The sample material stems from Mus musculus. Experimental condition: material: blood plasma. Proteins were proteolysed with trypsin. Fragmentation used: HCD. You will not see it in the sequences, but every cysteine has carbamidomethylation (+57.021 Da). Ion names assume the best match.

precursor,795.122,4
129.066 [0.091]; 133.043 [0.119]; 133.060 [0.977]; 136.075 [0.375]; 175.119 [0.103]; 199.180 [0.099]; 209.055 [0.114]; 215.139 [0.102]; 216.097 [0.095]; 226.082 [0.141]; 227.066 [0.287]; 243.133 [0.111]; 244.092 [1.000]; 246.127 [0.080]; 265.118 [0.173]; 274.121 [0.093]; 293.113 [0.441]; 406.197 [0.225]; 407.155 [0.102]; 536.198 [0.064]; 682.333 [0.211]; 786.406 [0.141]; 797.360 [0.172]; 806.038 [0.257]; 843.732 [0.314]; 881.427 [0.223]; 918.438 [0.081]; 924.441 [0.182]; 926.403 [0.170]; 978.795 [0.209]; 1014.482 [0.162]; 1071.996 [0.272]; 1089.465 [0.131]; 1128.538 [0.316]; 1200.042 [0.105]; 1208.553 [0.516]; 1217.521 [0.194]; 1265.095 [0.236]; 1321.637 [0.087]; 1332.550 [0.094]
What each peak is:
175.119,y1
682.333,y5
797.360,y6
926.403,y7
1089.465,y8
1217.521,y9
1332.550,y10
1014.482,y16 2+
1071.996,y17 2+
1128.538,y18 2+
1208.553,y19 2+
806.038,y19 3+
1265.095,y20 2+
843.732,y20 3+
1321.637,y21 2+
881.427,y21 3+
924.441,y22 3+
978.795,y23 3+
244.092,b2
407.155,b3
536.198,b4
1200.042,y19-NH3 2+
226.082,b2-H2O
227.066,b2-NH3
216.097,a2
215.139,internal-EL-CO
243.133,internal-EL
246.127,internal-LC-CO
265.118,internal-YE-CO
274.121,internal-LC
293.113,internal-YE
406.197,internal-YEL
133.043,C(cam) immonium
136.075,Y immonium
Top candidate: DQYELLCLDNTRKPVDQYEDCYLAR
Conf.: 0.99
Modified residues: only the fixed ones
Elemental formula: C136H209N37O47S2
Monoisotopic mass: 3176.4543 Da
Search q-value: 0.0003
Source protein: Serotransferrin (Tf, Q921I1)
Position in protein: 240-264
Observed mass: 3176.459 Da
Residues the ladder does not order: D1-Q2, N10-V15, C21-A24